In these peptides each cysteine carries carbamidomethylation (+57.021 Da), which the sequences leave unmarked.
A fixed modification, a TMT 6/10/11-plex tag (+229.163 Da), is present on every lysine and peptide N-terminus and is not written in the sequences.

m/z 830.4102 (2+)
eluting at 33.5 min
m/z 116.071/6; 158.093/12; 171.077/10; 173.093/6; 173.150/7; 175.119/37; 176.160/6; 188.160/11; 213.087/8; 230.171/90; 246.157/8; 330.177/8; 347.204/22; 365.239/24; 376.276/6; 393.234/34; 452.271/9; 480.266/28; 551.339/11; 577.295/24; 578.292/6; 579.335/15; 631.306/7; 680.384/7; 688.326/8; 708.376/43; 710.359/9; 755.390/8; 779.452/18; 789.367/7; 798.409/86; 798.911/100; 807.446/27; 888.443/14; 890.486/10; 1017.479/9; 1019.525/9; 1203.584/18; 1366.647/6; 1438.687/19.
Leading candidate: YSVEVM[Oxidation]ETETAR, 99%
Modifications: oxidation on M6
Calculated monoisotopic mass: 1658.8024 Da
Precursor mass error: +2.1 ppm
Explained intensity: 84%
Source protein: Titin (Ttn, A2ASS6)
Precursor neutral mass: 1658.806 Da
Order not shown by the fragments: M6-E7, T8-E9
Ions assigned:
m/z 116.071/6 "?"; 158.093/12 "y1-NH3"; 171.077/10 "?"; 173.093/6 "?"; 173.150/7 "?"; 175.119/37 "y1"; 176.160/6 "?"; 188.160/11 "?"; 213.087/8 "?"; 230.171/90 "cleaved tag"; 246.157/8 "y2"; 330.177/8 "y3-NH3"; 347.204/22 "y3"; 365.239/24 "a1"; 376.276/6 "?"; 393.234/34 "b1"; 452.271/9 "a2"; 480.266/28 "b2"; 551.339/11 "a3"; 577.295/24 "y5"; 578.292/6 "?"; 579.335/15 "b3"; 631.306/7 "?"; 680.384/7 "a4"; 688.326/8 "y6-H2O"; 708.376/43 "b4"; 710.359/9 "?"; 755.390/8 "?"; 779.452/18 "a5"; 789.367/7 "?"; 798.409/86 "precursor-CH4SO 2+"; 798.911/100 "precursor-CH4SO 2+ iso1"; 807.446/27 "b5"; 888.443/14 "y8-CH4SO"; 890.486/10 "b6-CH4SO"; 1017.479/9 "?"; 1019.525/9 "b7-CH4SO"; 1203.584/18 "y11-CH4SO"; 1366.647/6 "?"; 1438.687/19 "?".

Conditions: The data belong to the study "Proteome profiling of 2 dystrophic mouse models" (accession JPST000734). Sampled organism(s): Mus musculus. The sample: strain: C57BL/6 background; material: tibialis anterior muscle; health: mixed: healthy and Duchenne muscular dystrophy models; time: 16 weeks of age; multiplexed genotypes: wild type, mdx, mdx52 (3 mice each); fraction: IEF fraction 33. Protein cleavage by trypsin. Instrument = Q Exactive; fragmentation = HCD.